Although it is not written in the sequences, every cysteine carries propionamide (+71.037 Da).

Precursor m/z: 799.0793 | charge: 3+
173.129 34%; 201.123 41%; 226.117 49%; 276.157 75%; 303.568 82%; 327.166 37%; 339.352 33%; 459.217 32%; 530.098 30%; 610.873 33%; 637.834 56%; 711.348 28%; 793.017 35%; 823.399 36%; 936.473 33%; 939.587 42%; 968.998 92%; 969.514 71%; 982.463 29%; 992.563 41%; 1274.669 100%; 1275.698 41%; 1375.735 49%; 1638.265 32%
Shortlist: {"LSGSNPYTTVTPQIINSKW(diox)EK": "35%", "anything else": "65%"}
Fragment matches: 173.129 is a2; 201.123 is b2; 226.117 is internal-PQ; 276.157 is y2; 327.166 is b4-H2O; 459.217 is b5; 637.834 is y10^2; 823.399 is y6; 936.473 is y7; 968.998 is y16^2; 1274.669 is y10; 1375.735 is y11

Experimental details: The sample was taken from Bos taurus. Protein digestion was performed with trypsin. Source instrument: Q Exactive HF.